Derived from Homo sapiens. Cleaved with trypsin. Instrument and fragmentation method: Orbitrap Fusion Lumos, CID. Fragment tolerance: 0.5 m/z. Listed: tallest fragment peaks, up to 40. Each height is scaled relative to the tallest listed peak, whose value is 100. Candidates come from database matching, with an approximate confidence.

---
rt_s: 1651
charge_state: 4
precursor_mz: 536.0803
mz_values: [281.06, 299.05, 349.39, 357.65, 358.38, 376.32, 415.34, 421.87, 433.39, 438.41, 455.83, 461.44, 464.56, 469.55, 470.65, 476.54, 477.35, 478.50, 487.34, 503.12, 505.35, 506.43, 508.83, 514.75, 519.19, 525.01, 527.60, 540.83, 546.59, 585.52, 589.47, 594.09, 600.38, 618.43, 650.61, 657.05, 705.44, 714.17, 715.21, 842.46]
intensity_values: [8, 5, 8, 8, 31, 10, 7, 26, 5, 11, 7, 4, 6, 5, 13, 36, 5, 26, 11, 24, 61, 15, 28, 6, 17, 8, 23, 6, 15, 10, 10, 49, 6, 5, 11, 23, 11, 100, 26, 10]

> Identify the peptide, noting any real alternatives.
(tmt)-EQLNQIK(tmt)NPIEK(tmt)
Probability correct: 0.99

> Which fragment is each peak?
376.32: y1 +K(tmt) | 505.35: y2 +E | 618.43: y3 +I | 415.34: y5++ +NP | 594.09: y6++ +K(tmt) | 650.61: y7++ +I | 842.46: b5 | 421.87: b5++ | 478.50: b6++ +I | 657.05: b7++ +K(tmt) | 714.17: b8++ +N | 358.38: y4++ or y1-H2O | 487.34: b2 or y2-H2O | 506.43: y2 M+1

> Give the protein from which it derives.
Protein jagged-1 (JAG1, P78504), residues 1117 to 1128.

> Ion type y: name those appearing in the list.
y1, y2, y3, y5, y6 and y7.